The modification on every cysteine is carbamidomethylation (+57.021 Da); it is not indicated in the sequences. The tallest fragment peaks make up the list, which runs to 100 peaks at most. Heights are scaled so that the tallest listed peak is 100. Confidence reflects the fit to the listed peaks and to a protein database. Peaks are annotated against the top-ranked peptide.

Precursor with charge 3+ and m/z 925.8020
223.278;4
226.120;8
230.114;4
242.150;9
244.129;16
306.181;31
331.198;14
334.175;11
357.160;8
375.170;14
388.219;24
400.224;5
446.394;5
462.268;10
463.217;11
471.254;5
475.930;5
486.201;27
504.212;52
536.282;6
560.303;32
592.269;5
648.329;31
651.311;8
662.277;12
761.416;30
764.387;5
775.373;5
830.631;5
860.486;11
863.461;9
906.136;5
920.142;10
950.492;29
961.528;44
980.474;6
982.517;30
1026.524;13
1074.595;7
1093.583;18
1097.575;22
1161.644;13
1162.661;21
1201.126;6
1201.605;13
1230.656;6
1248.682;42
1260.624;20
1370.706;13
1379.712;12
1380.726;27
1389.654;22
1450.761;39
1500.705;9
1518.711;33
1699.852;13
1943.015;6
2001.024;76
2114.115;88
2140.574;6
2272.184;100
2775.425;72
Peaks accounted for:
internal AGP 226.120
internal TAG 230.114
internal DK 244.129
y3 331.198
b3-H2O 357.160
b3 375.170
y4 388.219
b4-H2O 486.201
b4 504.212
y6 560.303
b6 662.277
b7 775.373
y18++ 950.492
y10 982.517
y23++ 1201.126
y13 1370.706
b14-H2O 1518.711
y16 1699.852
y19 2001.024
y20 2114.115
y22 2272.184
Call: MDKESALTTVESIMTRPPLDTAGPSK
Estimated confidence: good
PTMs: none
Formula: C117H199N31O42S2
Error: +0.4 ppm
Share of listed intensity explained: 49%
Backbone bonds with an ion: 11 of 25
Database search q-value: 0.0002
Protein match: Putative CBS domain-containing signal transduction (NVIE_024740, A0A060HML9)
Position in protein: 1-26
Order not shown by the fragments: M1-K3, S5-A6, T9-V10, E11-I13, M14-R16, P17-D20, T21-A22, P24-K26

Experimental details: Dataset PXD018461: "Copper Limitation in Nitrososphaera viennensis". Source species: Nitrososphaera viennensis EN76. Recorded for this sample: strain: EN76; material: cells; treatment: copper limitation (TETA chelator); time: 13 days; extract: TRIzol protein extract. The digestion used trypsin. The spectra were recorded on Q Exactive Plus. Fragments with a clear isotope pattern were recalculated as singly charged ions.